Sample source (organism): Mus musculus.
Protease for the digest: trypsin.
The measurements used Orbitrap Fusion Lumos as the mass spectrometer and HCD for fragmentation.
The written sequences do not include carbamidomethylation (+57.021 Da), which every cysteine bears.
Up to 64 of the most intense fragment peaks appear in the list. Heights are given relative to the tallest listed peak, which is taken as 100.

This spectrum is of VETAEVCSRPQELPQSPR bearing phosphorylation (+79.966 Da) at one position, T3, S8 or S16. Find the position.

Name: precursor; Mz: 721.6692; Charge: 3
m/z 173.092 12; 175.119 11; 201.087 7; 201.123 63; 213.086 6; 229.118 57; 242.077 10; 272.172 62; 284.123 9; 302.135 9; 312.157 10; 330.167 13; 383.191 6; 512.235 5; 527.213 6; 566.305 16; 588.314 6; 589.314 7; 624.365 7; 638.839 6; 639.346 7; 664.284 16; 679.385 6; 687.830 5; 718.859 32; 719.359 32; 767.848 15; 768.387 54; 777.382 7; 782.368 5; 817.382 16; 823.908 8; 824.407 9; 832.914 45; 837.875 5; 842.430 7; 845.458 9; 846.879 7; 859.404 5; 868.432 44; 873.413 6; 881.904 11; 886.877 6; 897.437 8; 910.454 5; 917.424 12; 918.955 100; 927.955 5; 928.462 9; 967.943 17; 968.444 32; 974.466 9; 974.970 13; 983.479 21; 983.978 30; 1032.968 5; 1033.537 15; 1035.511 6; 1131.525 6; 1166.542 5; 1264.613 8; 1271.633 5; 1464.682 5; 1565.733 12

S16 is the modified position, so the peptide reads VETAEVCSRPQELPQS[Phospho]PR. The assignment to S16 agrees with y4++ at 284.123, y5 at 664.284 and y9 at 1131.525, while the assignment to S8 does not. Compatible with y5 at 664.284, y12++ at 767.848 and y13++ at 817.382: S16. Not compatible: T3.

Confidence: 0.99
Assigned peaks:
- int. TA, 173.092
- y1, 175.119
- int. AE, 201.087
- a2, 201.123
- b2, 229.118
- y2, 272.172
- y4++, 284.123
- int. ETA, 302.135
- b3-H2O, 312.157
- b3, 330.167
- b4-H2O, 383.191
- b5-H2O, 512.235
- y5-H3PO4, 566.305
- y11-H3PO4++, 638.839
- y11-H3PO4++ iso1, 639.346
- y5, 664.284
- y6-H3PO4, 679.385
- y11++, 687.830
- y12-H3PO4++, 718.859
- y12-H3PO4++ iso1, 719.359
- y12++, 767.848
- y13-H3PO4++, 768.387
- y13++, 817.382
- y14-H3PO4++, 832.914
- y15-H3PO4++, 868.432
- y14++, 881.904
- b16-H3PO4++, 897.437
- y15++, 917.424
- y16-H3PO4++, 918.955
- y16++, 967.943
- y16++ iso1, 968.444
- y17-H3PO4++, 983.479
- y17-H3PO4++ iso1, 983.978
- y9-H3PO4, 1033.537
- y9, 1131.525